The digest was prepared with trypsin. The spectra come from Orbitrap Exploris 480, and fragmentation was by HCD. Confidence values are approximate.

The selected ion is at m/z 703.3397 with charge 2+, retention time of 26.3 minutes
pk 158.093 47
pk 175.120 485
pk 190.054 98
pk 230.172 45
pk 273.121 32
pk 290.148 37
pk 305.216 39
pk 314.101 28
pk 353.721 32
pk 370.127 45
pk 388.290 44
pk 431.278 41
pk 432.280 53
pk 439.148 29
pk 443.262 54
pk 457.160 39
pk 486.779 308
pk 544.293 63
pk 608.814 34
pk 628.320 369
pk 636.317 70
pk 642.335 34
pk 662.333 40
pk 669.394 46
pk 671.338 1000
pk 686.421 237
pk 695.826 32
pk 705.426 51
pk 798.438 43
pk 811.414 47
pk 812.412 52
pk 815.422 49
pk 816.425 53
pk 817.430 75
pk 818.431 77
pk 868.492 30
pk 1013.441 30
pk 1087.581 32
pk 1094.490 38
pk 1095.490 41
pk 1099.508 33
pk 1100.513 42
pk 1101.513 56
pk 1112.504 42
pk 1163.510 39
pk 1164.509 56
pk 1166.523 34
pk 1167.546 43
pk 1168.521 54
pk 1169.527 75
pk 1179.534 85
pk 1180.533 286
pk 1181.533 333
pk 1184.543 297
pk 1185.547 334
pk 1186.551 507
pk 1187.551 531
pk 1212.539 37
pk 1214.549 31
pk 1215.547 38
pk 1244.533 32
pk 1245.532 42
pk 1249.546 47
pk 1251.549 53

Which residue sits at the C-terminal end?
Arginine, symbol R.

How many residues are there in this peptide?
Its length is 8 residues.

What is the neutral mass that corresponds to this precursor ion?
With 1.00728 as the proton mass, (m/z − 1.00728) × 2 = 1404.665 Da.

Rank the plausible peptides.
[Acetyl]-M[Oxidation]EDSYK[TMTpro]DR
Posterior probability: 0.99
Alternatives: none found

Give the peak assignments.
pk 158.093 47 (y1-NH3)
pk 175.120 485 (y1)
pk 190.054 98 (b1)
pk 230.172 45 (?)
pk 273.121 32 (y2-NH3)
pk 290.148 37 (y2)
pk 305.216 39 (intact tag)
pk 314.101 28 (?)
pk 353.721 32 (?)
pk 370.127 45 (b3-CH4SO)
pk 388.290 44 (?)
pk 431.278 41 (?)
pk 432.280 53 (?)
pk 439.148 29 (?)
pk 443.262 54 (y4++)
pk 457.160 39 (b4-CH4SO)
pk 486.779 308 (y5++)
pk 544.293 63 (y6++)
pk 608.814 34 (y7++)
pk 628.320 369 (?)
pk 636.317 70 (?)
pk 642.335 34 (?)
pk 662.333 40 (?)
pk 669.394 46 (?)
pk 671.338 1000 (precursor-CH4SO++)
pk 686.421 237 (?)
pk 695.826 32 (?)
pk 705.426 51 (y3-NH3)
pk 798.438 43 (?)
pk 811.414 47 (?)
pk 812.412 52 (?)
pk 815.422 49 (?)
pk 816.425 53 (?)
pk 817.430 75 (?)
pk 818.431 77 (?)
pk 868.492 30 (y4-NH3)
pk 1013.441 30 (?)
pk 1087.581 32 (y6)
pk 1094.490 38 (?)
pk 1095.490 41 (?)
pk 1099.508 33 (b6-NH3)
pk 1100.513 42 (b6-NH3 isotope)
pk 1101.513 56 (b6-NH3 2nd isotope)
pk 1112.504 42 (?)
pk 1163.510 39 (?)
pk 1164.509 56 (?)
pk 1166.523 34 (?)
pk 1167.546 43 (?)
pk 1168.521 54 (?)
pk 1169.527 75 (?)
pk 1179.534 85 (?)
pk 1180.533 286 (?)
pk 1181.533 333 (?)
pk 1184.543 297 (?)
pk 1185.547 334 (?)
pk 1186.551 507 (?)
pk 1187.551 531 (?)
pk 1212.539 37 (?)
pk 1214.549 31 (?)
pk 1215.547 38 (?)
pk 1244.533 32 (?)
pk 1245.532 42 (?)
pk 1249.546 47 (?)
pk 1251.549 53 (?)

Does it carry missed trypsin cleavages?
The chain stayed uncut after K6, which makes 1.